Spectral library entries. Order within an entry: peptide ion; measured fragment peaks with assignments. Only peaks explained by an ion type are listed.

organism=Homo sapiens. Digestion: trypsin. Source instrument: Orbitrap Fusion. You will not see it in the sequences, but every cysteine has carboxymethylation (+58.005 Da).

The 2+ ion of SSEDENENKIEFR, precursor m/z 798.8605
147.077 286 a2
175.119 443 y1
322.189 806 y2
419.144 313 b4
451.232 843 y3
564.319 999 y4
647.316 638 y10++
746.832 370 y12-NH3++
789.859 505 prec-H2O++
790.360 543 prec-NH3++
806.450 657 y6
935.494 381 y7
1049.542 452 y8
1050.537 541 y8 iso1
Probability correct: 99%

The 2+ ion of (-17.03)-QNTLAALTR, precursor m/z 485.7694
175.119 208 y1
259.140 66 y2-NH3
276.168 179 y2
389.253 269 y3
460.291 999 y4
511.254 33 b5
582.293 49 b6
Probability correct: 90%

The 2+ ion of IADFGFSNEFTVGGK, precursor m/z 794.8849
120.080 506 Imm-F
129.102 161 y1-H2O
147.113 165 y1
157.133 610 a2
177.103 94 int. FG-CO
185.128 440 b2
205.097 90 int. FG
235.107 522 int. FS
261.156 761 y3
263.105 155 int. DF
300.156 999 b3
320.126 191 int. DFG
334.142 111 int. ADF
360.224 326 y4
391.163 164 int. NEF
461.274 349 y5
608.341 327 y6
737.386 150 y7
851.433 238 y8
938.462 791 y9
1085.532 236 y10
1142.552 799 y11
1289.619 225 y12
1404.652 152 y13
Probability correct: 99%

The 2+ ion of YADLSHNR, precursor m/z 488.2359
110.071 232 Imm-H
136.076 999 Imm-Y
158.093 236 y1-NH3
175.120 328 y1
207.114 423 a2
235.108 168 b2
257.134 113 y4++
350.137 309 b3
406.705 151 y7++
426.226 132 y3
513.254 639 y4
626.339 286 y5
741.367 614 y6
812.406 255 y7
Probability correct: 99%

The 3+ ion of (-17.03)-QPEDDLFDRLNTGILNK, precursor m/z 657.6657
120.081 161 Imm-F
129.102 501 y1-H2O
147.113 367 y1
181.098 514 a2
209.093 999 b2
261.157 580 y2
329.184 147 int. LNT
338.136 254 b3
374.242 309 y3
453.164 164 b4
544.350 211 y5
550.180 202 b5-H2O
568.194 372 b5
572.328 466 y10++
637.355 231 y11-NH3++
645.869 740 y11++
702.404 264 y12++
759.925 164 y13++
760.428 237 y13++ iso1
817.433 173 y14++
881.944 157 y15++
Probability correct: 99%